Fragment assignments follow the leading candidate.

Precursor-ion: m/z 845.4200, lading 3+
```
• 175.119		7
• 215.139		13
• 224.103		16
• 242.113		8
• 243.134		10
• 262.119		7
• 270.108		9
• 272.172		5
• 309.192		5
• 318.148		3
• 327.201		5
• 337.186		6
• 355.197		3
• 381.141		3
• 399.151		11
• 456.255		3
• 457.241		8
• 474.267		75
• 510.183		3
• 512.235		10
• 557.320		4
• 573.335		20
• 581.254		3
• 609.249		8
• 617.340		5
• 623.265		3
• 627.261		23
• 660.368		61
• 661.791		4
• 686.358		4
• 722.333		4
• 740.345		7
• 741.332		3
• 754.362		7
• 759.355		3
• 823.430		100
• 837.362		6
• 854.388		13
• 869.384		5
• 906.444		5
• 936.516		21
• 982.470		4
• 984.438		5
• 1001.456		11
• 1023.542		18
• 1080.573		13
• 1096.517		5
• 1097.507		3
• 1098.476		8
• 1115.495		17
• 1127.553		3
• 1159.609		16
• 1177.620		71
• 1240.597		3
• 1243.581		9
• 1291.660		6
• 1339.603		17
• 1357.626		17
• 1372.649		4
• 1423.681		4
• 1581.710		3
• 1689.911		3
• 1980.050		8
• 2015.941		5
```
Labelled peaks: y7 = 823.430, y4 = 474.267, y11 = 1177.620, y6 = 660.368, int PGDELD = 627.261, y8 = 936.516, y5 = 573.335, y9 = 1023.542, b12 = 1357.626, int PGS-H2O = 224.103, y11-H2O = 1159.609, a2 = 215.139, y10 = 1080.573, int EPGD = 399.151, b2 = 243.134, b5 = 512.235, int PGD = 270.108, b11 = 1243.581, y4-NH3 = 457.241, int PGS = 242.113, y1 = 175.119, int NF = 262.119, b7 = 754.362, y12 = 1291.660, b8 = 869.384, b10 = 1096.517, b9 = 982.470, b6-H2O = 623.265, b15-NH3 = 1581.710, int PGSI = 355.197, y4-H2O = 456.255
Possible peptides:
1. LEPGDELDLNFNPGSIYSVPTTR | 99%
PTMs: none; Molecular formula: C112H172N28O39; Monoisotopic mass: 2533.2336 Da; Mass error: +1.8 ppm; Matched intensity: 75%; Bond coverage: 16 of 22; Protein match: Uncharacterized protein (NEMVEDRAFT_v1g206996, A7S577); Residues: 65-87; Organism: Nematostella vectensis; Neutral mass: 2533.238 Da; Specificity: one end was not made by the enzyme; Order not shown by the fragments: L1-E2, P3-D5, E6-L7, P20-T22

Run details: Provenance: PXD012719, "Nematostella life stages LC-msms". Origin (species): Nematostella vectensis. Enzyme: trypsin. Instrument | Q Exactive. Peaks come from MaxQuant's processed lists, in which most multiply charged fragments are given as 1+.